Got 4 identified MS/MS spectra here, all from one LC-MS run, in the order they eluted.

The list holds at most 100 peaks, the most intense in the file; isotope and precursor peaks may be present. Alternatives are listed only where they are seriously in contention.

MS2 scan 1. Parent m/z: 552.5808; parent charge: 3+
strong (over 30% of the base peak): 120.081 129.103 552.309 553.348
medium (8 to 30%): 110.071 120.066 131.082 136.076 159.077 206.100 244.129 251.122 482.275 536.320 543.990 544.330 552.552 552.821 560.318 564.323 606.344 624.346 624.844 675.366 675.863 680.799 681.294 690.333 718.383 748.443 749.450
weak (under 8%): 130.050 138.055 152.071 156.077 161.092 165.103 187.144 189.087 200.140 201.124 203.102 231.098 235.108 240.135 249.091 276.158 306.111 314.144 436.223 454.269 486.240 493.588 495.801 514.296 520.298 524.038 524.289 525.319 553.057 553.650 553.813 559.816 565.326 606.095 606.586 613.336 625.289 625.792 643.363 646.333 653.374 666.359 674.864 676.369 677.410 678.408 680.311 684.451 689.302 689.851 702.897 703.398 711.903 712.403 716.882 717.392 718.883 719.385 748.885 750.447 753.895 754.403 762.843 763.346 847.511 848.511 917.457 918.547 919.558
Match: MFQYDSTHGKFHGT (prob. 99%)
Formula: C74H102N20O22S; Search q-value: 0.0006; Observed mass: 1654.721 Da
Fragment matches: imm. F = 120.081, a2 = 251.122, imm. H = 110.071, y2-H2O = 159.077, y12-NH3^2+ = 680.799, imm. Y = 136.076, y1 = 120.066, y6 = 646.333, y11^2+ = 625.289, y12-H2O^2+ = 680.311, y9^2+ = 486.240, y13^2+ M+1 = 763.346, y3 = 314.144, y13^2+ = 762.843, y12^2+ = 689.302, y11^2+ M+1 = 625.792

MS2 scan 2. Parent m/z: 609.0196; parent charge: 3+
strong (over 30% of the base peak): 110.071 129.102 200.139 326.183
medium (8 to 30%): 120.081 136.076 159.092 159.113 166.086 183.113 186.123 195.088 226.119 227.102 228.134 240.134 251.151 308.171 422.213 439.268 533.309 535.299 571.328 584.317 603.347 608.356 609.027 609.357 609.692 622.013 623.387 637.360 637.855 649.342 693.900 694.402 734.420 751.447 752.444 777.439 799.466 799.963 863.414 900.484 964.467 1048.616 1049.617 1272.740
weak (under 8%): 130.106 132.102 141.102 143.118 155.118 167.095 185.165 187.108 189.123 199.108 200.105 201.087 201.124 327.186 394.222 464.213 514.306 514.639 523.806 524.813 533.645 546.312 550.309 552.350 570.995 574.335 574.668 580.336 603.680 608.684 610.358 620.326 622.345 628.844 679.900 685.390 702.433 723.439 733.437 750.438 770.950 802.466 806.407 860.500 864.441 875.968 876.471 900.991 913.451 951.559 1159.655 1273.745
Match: NLGHLNKPSIQALIHGL (prob. 99%)
Formula: C82H137N25O22; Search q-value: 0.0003; Observed mass: 1824.037 Da
Fragment matches: imm. H = 110.071, a2 = 200.139, y3 = 326.183, y10 = 1048.616, internal GH = 195.088, b2 = 228.134, y15^2+ = 799.466, y6 = 623.387, b12^2+ = 637.360, b13^2+ = 693.900, y7 = 751.447, y3-H2O = 308.171, y7-NH3 = 734.420, b4 = 422.213, b13^2+ M+1 = 694.402, y10 M+1 = 1049.617, prec-NH3^3+ = 603.347, internal SI-H2O = 183.113, y15^3+ = 533.309, b12^2+ M+1 = 637.855, b5 = 535.299, y15^2+ M+1 = 799.963, y4 = 439.268, y7 M+1 = 752.444, y12-H2O = 1272.740, internal HL = 251.151, b6 = 649.342, b7 = 777.439, y9 = 951.559, y1 = 132.102, y2 = 189.123, y15^3+ M+1 = 533.645, b12-NH3^2+ = 628.844, b13-NH3^2+ = 685.390, y10^2+ = 524.813, internal PSIQAL = 610.358, y14^3+ = 514.306, b14^2+ = 750.438, y13^2+ = 702.433, y14^3+ M+1 = 514.639, internal GH-CO = 167.095, a4 = 394.222, internal SI = 201.124, y3 M+1 = 327.186, y5 = 552.350, internal QA = 200.105, y14^2+ = 770.950, prec-NH3^3+ M+1 = 603.680, y12-H2O M+1 = 1273.745

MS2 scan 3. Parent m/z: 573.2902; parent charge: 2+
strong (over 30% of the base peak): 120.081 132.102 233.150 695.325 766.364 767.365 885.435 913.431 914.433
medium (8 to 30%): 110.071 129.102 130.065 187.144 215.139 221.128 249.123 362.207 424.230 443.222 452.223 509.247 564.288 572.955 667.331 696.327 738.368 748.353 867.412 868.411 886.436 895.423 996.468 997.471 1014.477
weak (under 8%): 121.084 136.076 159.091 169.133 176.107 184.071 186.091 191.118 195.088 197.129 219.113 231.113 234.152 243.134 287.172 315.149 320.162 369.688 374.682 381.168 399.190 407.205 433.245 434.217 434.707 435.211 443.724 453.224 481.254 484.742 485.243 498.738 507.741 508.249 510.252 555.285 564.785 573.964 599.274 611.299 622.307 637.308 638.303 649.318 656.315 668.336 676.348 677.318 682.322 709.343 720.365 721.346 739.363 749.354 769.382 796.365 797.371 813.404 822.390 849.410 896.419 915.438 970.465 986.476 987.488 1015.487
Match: GSGLHGWAFTL (prob. 99%)
Formula: C54H76N14O14; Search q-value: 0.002; Observed mass: 1144.566 Da
Fragment matches: b8 = 766.364, y2 = 233.150, imm. F = 120.081, b9 = 913.431, y1 = 132.102, b7 = 695.325, b8 M+1 = 767.365, a9 = 885.435, b9 M+1 = 914.433, b5 = 452.223, a7 = 667.331, a8 = 738.368, b10-H2O = 996.468, y2-H2O = 215.139, b6 = 509.247, b10 = 1014.477, imm. H = 110.071, internal FT = 249.123, b8-H2O = 748.353, y3-H2O = 362.207, internal FT-CO = 221.128, a5 = 424.230, a9 M+1 = 886.436, b9-H2O = 895.423, b7 M+1 = 696.327, b10-H2O M+1 = 997.471, prec-H2O^2+ = 564.288, b7-H2O = 677.318, internal HGW = 381.168, y2 M+1 = 234.152, y7-H2O^2+ = 407.205, b10 M+1 = 1015.487, a7 M+1 = 668.336, b9-H2O M+1 = 896.419, b3-H2O = 184.071, b8-H2O M+1 = 749.354, b10^2+ = 507.741, y7-H2O = 813.404, imm. F M+1 = 121.084, prec-H2O^2+ M+1 = 564.785, imm. W = 159.091, internal AF-CO = 191.118, y4-H2O = 433.245, internal AF = 219.113, b5 M+1 = 453.224, b5-H2O = 434.217, b8-H2O^2+ = 374.682, internal FT-H2O = 231.113, internal HG = 195.088, internal AFT = 320.162, a6 = 481.254, y6-H2O = 676.348, b9 M+2 = 915.438, b10-H2O^2+ = 498.738, b6 M+1 = 510.252

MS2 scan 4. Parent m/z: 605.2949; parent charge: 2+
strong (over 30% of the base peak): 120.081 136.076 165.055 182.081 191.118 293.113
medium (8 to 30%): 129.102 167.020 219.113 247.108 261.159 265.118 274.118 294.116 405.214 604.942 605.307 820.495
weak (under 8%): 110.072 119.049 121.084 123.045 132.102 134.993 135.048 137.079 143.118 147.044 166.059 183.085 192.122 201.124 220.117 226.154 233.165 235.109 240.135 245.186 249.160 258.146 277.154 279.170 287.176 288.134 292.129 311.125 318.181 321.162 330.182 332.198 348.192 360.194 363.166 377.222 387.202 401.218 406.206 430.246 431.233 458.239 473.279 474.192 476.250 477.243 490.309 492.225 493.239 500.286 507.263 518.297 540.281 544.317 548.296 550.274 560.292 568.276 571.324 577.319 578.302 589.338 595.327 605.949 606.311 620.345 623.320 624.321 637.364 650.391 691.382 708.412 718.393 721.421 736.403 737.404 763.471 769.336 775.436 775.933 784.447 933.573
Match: AFLGSFLYEY (prob. 99%)
Formula: C61H80N10O16; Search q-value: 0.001; Observed mass: 1208.575 Da
Fragment matches: imm. Y = 136.076, y1 = 182.081, y2-H2O = 293.113, imm. F = 120.081, a2 = 191.118, b2 = 219.113, internal FLGS = 405.214, internal GSF-H2O = 274.118, internal FL = 261.159, y2-H2O M+1 = 294.116, b6 = 623.320, internal FL-CO = 233.165, internal GSF = 292.129, b7-H2O = 718.393, b5 = 476.250, imm. Y M+1 = 137.079, internal LY = 277.154, b3 = 332.198, a6 = 595.327, b7 = 736.403, b5-H2O = 458.239, internal LY-CO = 249.160, internal SFL = 348.192, internal SF = 235.109, y2 = 311.125, y1 M+1 = 183.085, a7 = 708.412, b6 M+1 = 624.321, b7 M+1 = 737.404, a2 M+1 = 192.122, internal SFL-H2O = 330.182, imm. F M+1 = 121.084, b2 M+1 = 220.117, y3 = 474.192, internal FLG = 318.181, internal LGS = 258.146, internal LGS-H2O = 240.135

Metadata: The study covers Escherichia coli and Homo sapiens. The sample: strain: A549; material: cells. No digest: the peptides were measured without adding a protease. Instrument: Orbitrap Exploris 480 (fragmentation by HCD).